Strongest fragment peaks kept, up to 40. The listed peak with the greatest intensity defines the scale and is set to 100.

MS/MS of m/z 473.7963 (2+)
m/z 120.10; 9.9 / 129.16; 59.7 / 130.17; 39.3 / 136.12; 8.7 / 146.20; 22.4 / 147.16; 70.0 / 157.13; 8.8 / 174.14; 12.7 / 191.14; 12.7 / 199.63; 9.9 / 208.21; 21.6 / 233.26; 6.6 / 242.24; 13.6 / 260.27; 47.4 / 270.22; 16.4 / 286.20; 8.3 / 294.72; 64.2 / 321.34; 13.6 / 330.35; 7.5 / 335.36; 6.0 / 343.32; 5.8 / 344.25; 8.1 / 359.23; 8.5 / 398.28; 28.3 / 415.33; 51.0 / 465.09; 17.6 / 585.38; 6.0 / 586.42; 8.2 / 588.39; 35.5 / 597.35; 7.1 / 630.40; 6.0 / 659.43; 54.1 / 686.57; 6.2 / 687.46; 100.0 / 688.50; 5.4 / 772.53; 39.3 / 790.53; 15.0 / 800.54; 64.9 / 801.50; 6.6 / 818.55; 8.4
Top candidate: RLQW[+3.9949]VLK (prob. 0.90)
Modified residues: oxidation to kynurenine on W4; Precursor mass error: +2.2 ppm; Matched intensity: 60%; Bonds covered: 6 of 6; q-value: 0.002; Protein: Putative major capsid protein (SPN3US_0075, G5DEG8); Protein's organism: Salmonella phage; Measured neutral mass: 945.578 Da; Order taken from the database: none
Assignments:
129.16  a1 or y1-18
147.16  y1
242.24  a2 or y2-18
260.27  y2
270.22  b2
294.72  b4^2
344.25  b5^2
359.23  y3
398.28  b3
465.09  prec-18^2
588.39  b4
687.46  b5
688.50  b5 M+1
790.53  y6
800.54  b6
801.50  b6 M+1

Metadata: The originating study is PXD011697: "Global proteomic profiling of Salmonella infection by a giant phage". The sample material stems from Salmonella phage SPN3US. Sample details: material: cells; medium: M9CA medium with glucose. The enzyme used for digestion was trypsin. Note that the instrument was Orbitrap Fusion Lumos. Low-resolution MS/MS; allow 0.5 m/z on fragment masses.